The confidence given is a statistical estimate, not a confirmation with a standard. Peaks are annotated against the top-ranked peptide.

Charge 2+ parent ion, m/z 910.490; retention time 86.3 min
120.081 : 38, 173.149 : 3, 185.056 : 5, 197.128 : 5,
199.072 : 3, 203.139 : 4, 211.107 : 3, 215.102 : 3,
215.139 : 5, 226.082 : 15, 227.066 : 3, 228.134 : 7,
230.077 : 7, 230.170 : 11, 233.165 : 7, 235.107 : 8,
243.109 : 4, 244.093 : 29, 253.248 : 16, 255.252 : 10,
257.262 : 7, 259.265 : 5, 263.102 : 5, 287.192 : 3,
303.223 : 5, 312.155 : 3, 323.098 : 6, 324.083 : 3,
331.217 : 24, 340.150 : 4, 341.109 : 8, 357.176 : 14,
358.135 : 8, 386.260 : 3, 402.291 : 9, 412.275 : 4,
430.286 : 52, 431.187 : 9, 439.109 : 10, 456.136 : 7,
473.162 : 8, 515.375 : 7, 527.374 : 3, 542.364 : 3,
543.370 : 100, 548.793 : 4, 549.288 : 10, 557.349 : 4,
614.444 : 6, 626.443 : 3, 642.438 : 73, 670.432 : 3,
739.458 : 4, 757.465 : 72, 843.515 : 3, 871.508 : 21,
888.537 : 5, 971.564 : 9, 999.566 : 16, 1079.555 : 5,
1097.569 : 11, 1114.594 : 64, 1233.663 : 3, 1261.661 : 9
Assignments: 120.08 Imm-F, 203.14 y(2), 215.10 int(VD), 228.13 int(LN), 230.08 int(DN), 230.17 tag ion, 235.11 int(DF-CO), 243.11 int(NQ), 244.09 int(QD), 263.10 int(DF), 303.22 a(1), 331.22 b(1), 357.18 int(LNE), 358.14 int(DNQ), 402.29 a(2), 412.28 b(2)-H2O, 430.29 b(2), 473.16 int(DNQD), 515.38 a(3), 543.37 b(3), 614.44 a(4), 642.44 b(4), 739.46 b(5)-H2O, 757.47 b(5), 843.52 a(6), 871.51 b(6), 999.57 b(7), 1097.57 b(8)-NH3, 1114.59 b(8), 1233.66 a(9), 1261.66 b(9)
Candidate: [+229.1629]-TVLVDNQDFLNELA
How sure: confident, 99%
Theoretical neutral mass: 1818.9566 Da
Intensity explained: 76%
Backbone bonds with an ion: 10 of 13
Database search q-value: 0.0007
Protein's organism: Pisum sativum
Neutral mass: 1818.965 Da
Order not fixed by the main ion series: L10-E12, L13-A14

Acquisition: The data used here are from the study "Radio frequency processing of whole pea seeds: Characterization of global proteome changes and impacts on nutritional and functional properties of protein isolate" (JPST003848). Sampled organism(s): Lathyrus oleraceus subsp. oleraceus. The sample: material: seed protein isolate. Proteins were proteolysed with trypsin. What were the spectra measured on? Q Exactive.